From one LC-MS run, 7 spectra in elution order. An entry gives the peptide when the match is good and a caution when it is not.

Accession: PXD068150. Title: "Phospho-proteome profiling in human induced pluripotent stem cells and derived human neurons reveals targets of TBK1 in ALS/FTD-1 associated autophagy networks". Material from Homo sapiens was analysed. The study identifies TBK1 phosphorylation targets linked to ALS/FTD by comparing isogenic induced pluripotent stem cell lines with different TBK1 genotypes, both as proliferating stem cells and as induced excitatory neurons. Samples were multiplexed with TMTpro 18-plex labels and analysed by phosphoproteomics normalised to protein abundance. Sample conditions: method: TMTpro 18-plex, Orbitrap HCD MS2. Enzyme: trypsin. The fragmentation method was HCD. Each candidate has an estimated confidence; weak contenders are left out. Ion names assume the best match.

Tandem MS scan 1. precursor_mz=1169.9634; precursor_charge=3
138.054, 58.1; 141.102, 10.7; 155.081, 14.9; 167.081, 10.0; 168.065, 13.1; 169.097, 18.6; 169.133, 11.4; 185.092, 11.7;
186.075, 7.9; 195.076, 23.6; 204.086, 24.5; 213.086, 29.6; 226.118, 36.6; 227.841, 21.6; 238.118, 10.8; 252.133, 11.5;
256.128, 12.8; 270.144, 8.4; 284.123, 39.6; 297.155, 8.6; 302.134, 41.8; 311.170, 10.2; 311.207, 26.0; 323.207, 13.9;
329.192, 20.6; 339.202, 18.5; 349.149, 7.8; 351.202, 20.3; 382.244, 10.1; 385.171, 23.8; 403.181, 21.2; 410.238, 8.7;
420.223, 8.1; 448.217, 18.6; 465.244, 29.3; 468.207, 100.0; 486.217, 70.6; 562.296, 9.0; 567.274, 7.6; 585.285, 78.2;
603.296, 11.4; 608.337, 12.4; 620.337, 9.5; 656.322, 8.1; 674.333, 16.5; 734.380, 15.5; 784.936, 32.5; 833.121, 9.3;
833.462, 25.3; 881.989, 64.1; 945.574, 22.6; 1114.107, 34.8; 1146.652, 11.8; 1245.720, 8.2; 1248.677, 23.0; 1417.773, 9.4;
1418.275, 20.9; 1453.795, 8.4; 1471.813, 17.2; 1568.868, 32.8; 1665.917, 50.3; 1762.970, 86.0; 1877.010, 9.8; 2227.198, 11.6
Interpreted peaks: 329.192 y3+ +PGR; 945.574 y6+ +PSK[TMTpro]; 1146.652 y8+ +SN; 1245.720 y9+ +V; 1471.813 y11+ +PE; 1568.868 y12+ +P; 784.936 y12++; 1665.917 y13+ +P; 833.462 y13++; 1762.970 y14+ +P; 881.989 y14++; 1877.010 y15+ +N; 2227.198 y19+; 1114.107 y19++; 1248.677 y22++ +PAT; 1417.773 y26++; 302.134 b3+ +[Acetyl]-STA; 403.181 b4+ +T; 603.296 b6+ +TV; 674.333 b7+ +A; 1453.795 y11-H2O+; 213.086 b2-H2O+; 284.123 b3-H2O+; 385.171 b4-H2O+; 486.217 b5-H2O+; 585.285 b6-H2O+; 656.322 b7-H2O+; 141.102 internal AP-CO; 155.081 internal PG; 167.081 internal PS-H2O; 169.097 internal AP; 185.092 internal PS; 226.118 internal PAG; 238.118 internal TPG-H2O; 252.133 internal PGP; 256.128 internal TPG; 270.144 internal PAT; 297.155 internal APAG; 311.170 internal PVN; 339.202 internal VAPA; 351.202 internal PGPV; 465.244 internal PGPVN; 562.296 internal PGPVNP; 1418.275 y26++ isotope
Candidate: [Acetyl]-STATTVAPAGIPATPGPVNPPPPEVSNPSK[TMTpro]PGR
Probability correct: 90%

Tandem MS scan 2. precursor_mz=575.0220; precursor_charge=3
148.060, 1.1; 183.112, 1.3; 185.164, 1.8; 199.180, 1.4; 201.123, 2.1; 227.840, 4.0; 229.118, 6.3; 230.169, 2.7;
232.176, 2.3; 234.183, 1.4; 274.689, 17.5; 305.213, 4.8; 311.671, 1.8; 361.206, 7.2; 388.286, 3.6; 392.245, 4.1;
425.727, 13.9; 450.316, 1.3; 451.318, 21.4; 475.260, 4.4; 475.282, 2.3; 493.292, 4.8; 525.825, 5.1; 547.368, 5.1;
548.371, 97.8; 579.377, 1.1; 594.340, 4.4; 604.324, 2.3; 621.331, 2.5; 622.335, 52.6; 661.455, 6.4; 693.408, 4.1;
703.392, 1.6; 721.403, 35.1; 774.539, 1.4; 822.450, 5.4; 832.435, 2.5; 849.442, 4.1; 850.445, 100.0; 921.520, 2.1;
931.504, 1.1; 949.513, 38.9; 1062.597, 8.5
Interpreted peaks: 451.318 y1+ +K[TMTpro]; 548.371 y2+ +P; 274.689 y2++; 661.455 y3+ +L; 774.539 y4+ +L; 392.245 b1+ +[TMTpro]-S; 493.292 b2+ +T; 622.335 b3+ +E; 721.403 b4+ +V; 850.445 b5+ +E; 949.513 b6+ +V; 1062.597 b7+ +L; 475.282 b2-H2O+; 604.324 b3-H2O+; 703.392 b4-H2O+; 832.435 b5-H2O+; 931.504 b6-H2O+; 594.340 a3+; 693.408 a4+; 822.450 a5+; 921.520 a6+; 201.123 internal EV-CO; 229.118 internal EV; 305.213 cleaved tag
Candidate: [TMTpro]-STEVEVLLPK[TMTpro]
Probability correct: 99%

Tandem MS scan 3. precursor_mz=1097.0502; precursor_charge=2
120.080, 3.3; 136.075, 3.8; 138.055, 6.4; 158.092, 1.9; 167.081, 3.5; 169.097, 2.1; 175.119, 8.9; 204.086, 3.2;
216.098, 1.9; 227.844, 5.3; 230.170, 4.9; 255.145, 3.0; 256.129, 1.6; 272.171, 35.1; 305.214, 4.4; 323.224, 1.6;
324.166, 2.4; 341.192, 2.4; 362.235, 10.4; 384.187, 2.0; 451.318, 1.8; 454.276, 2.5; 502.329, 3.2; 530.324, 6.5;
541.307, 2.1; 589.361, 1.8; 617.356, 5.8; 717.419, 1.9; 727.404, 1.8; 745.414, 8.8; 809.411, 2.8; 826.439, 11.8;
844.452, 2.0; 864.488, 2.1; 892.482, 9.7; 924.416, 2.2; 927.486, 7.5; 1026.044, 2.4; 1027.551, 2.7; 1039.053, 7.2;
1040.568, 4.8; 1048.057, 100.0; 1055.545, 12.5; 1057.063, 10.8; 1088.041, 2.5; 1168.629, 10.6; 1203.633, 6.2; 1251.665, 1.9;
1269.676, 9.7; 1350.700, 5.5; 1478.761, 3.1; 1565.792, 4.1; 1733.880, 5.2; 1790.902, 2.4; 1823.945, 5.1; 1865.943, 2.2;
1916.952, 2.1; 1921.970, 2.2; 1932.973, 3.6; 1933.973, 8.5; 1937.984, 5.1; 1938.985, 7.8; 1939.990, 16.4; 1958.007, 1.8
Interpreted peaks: 175.119 y1+ +R; 272.171 y2+ +P; 924.416 y8+; 362.235 b1+ +[TMTpro]-G; 530.324 b3+ +PA; 617.356 b4+ +S; 745.414 b5+ +Q; 892.482 b6+ +F; 1055.545 b7+ +Y; 1168.629 b8+ +I; 1269.676 b9+ +T; 158.092 y1-NH3+; 255.145 y2-NH3+; 341.192 y3-H3PO4+; 454.276 y4-H3PO4+; 541.307 y5-H3PO4+; 826.439 y8-H3PO4+; 927.486 y9-H3PO4+; 1040.568 y10-H3PO4+; 1203.633 y11-H3PO4+; 1350.700 y12-H3PO4+; 1478.761 y13-H3PO4+; 1565.792 y14-H3PO4+; 1733.880 y16-H3PO4+; 727.404 b5-H2O+; 1251.665 b9-H2O+; 1823.945 b15-H3PO4+; 502.329 a3+; 589.361 a4+; 717.419 a5+; 864.488 a6+; 1027.551 a7+; 1048.057 p-H3PO4++; 1088.041 p-H2O++; 169.097 internal PA; 216.098 internal SQ; 256.129 internal PAS; 384.187 internal PASQ; 120.080 immonium F; 136.075 immonium Y; 305.214 cleaved tag
Candidate: [TMTpro]-GPASQFYITPSTSLS[Phospho]PR
Probability correct: 99%

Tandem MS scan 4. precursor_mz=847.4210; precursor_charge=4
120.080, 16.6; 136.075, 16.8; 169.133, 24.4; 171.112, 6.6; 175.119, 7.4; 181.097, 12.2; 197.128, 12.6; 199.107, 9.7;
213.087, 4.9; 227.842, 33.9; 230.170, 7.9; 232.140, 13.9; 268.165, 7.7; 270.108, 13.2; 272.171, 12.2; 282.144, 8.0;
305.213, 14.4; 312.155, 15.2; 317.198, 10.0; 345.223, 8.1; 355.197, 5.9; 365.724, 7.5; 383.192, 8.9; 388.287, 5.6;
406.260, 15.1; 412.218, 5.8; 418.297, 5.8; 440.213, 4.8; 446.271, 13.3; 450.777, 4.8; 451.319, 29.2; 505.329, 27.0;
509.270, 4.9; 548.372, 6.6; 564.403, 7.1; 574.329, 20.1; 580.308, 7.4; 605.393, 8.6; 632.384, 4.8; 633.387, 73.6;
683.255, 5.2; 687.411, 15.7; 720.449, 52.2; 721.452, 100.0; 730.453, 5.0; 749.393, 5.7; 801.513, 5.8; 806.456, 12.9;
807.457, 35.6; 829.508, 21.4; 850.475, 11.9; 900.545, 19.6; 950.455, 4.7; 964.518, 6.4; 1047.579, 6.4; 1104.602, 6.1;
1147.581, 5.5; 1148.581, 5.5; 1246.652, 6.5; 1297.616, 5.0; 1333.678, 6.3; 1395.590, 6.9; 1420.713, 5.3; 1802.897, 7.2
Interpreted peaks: 175.119 y1+ +R; 232.140 y2+ +G; 345.223 y3+ +L; 446.271 y4+ +T; 574.329 y5+ +Q; 687.411 y6+ +I; 850.475 y7+ +Y; 964.518 y8+ +N; 406.260 b1+ +[TMTpro]-T; 505.329 b2+ +V; 633.387 b3+ +Q; 829.508 b5+ +PV; 900.545 b6+ +A; 1047.579 b7+ +M[Oxidation]; 1104.602 b8+ +G; 1147.581 y10-H3PO4+; 1246.652 y11-H3PO4+; 1333.678 y12-H3PO4+; 1420.713 y13-H3PO4+; 1802.897 y17-H3PO4+; 605.393 a3+; 801.513 a5+; 268.165 internal PVA; 270.108 internal GPD; 312.155 internal PVD; 383.192 internal PDGL; 136.075 immonium Y; 305.213 cleaved tag; 1148.581 y10-H3PO4+ isotope
Candidate: [TMTpro]-TVQPVAM[Oxidation]GPDGLPVDASSVS[Phospho]NNYIQTLGR
Probability correct: 95%

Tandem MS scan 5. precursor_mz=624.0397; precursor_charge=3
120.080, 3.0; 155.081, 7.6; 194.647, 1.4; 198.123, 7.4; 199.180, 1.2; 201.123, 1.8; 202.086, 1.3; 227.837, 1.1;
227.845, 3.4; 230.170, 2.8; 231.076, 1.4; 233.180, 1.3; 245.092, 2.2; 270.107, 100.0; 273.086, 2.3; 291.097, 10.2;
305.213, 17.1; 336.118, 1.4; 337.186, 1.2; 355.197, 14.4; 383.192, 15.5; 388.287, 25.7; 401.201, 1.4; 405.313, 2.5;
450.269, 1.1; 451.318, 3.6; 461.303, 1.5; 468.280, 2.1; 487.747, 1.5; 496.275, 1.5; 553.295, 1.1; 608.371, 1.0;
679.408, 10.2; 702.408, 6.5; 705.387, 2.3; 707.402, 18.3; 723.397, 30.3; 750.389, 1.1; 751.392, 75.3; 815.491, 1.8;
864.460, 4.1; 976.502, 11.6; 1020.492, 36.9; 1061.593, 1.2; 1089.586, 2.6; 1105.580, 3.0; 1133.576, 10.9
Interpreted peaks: 451.318 y1+ +K[TMTpro]; 864.460 b5+; 305.213 cleaved tag
Candidate: [TMTpro]-SLETEILESLK[TMTpro]
Probability correct: 60%
Alternative assignments: something else (40%)

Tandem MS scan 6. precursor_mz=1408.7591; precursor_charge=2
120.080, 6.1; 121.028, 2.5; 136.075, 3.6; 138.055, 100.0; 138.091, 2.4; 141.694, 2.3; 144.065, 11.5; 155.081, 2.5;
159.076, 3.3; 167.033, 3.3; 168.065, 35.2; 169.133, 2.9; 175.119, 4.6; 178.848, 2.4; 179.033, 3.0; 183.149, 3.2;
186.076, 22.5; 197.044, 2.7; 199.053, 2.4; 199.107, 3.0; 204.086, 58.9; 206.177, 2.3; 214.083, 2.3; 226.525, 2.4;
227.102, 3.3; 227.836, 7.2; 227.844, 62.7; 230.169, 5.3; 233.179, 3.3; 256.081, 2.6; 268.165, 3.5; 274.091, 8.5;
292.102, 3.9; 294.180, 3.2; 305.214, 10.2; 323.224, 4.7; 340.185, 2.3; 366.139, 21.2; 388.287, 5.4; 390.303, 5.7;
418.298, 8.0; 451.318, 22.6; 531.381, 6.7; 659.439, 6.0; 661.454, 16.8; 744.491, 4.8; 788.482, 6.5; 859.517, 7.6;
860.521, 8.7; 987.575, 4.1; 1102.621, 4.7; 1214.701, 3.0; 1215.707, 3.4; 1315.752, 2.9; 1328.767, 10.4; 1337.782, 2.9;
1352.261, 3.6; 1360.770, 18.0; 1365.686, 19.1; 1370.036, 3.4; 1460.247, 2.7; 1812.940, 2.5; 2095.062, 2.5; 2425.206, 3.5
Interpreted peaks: 451.318 y1+ +K[TMTpro]; 661.454 y3+ +PL; 418.298 b1+ +[TMTpro]-I; 531.381 b2+ +L; 659.439 b3+ +Q; 788.482 b4+ +E; 859.517 b5+ +A; 987.575 b6+ +Q; 1214.701 b8+ +NL; 744.491 y4-H3PO4+; 390.303 a1+; 305.214 cleaved tag; 1215.707 b8+ isotope
Candidate: [TMTpro]-ILQEAQNLM[Oxidation]ALTNVDT[Phospho]PLK[TMTpro]
Probability correct: 95%

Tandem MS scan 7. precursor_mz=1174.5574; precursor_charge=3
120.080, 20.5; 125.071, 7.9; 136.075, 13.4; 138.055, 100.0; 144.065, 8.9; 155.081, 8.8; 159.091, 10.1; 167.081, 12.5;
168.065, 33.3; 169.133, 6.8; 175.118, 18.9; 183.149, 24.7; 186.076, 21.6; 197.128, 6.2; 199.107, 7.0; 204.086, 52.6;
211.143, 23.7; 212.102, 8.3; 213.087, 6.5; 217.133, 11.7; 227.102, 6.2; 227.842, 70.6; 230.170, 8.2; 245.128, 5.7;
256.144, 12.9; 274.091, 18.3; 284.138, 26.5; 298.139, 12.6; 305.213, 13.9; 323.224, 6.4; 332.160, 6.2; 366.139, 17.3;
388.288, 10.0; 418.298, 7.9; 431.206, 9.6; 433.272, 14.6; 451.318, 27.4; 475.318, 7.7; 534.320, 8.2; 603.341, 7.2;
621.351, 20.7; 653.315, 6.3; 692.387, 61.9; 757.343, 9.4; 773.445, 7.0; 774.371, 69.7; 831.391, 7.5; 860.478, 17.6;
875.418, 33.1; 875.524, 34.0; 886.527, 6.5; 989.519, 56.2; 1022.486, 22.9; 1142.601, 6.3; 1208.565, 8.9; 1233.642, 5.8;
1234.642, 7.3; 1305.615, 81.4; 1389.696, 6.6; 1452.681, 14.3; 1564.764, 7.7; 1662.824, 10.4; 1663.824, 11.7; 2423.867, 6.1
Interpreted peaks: 175.118 y1+ +R; 774.371 y7+; 875.418 y8+ +T; 1022.486 y9+ +F; 1208.565 y10+ +W; 1305.615 y11+ +P; 653.315 y11++; 1452.681 y12+ +F; 1662.824 y14+ +PL; 433.272 b1+ +[TMTpro]-Q; 534.320 b2+ +T; 621.351 b3+ +S; 692.387 b4+ +A; 860.478 b6+ +PA; 989.519 b7+ +E; 1233.642 b9+ +PF; 757.343 y7-NH3+; 603.341 b3-H2O+; 1389.696 b11-H2O+; 155.081 internal PG; 183.149 internal PL-CO; 199.107 internal PT; 211.143 internal PL; 217.133 internal PF-CO; 227.102 internal EP; 245.128 internal PF; 256.144 internal PW-CO; 284.138 internal PW; 298.139 internal PAE; 332.160 internal PFS; 431.206 internal FPW; 120.080 immonium F; 159.091 immonium W; 305.213 cleaved tag; 1234.642 b9+ isotope; 1663.824 y14+ isotope
Candidate: [TMTpro]-QTSAPAEPFSSSS[Phospho]PTPLFPWFTPGSQTER
Probability correct: 30%
Alternative assignments: [TMTpro]-QTSAPAEPFSSSSPT[Phospho]PLFPWFTPGSQTER (25%); [TMTpro]-QTSAPAEPFSS[Phospho]SSPTPLFPWFTPGSQTER (20%); [TMTpro]-QTSAPAEPFS[Phospho]SSSPTPLFPWFTPGSQTER (15%)
Positional isomers that this scan does not fully resolve.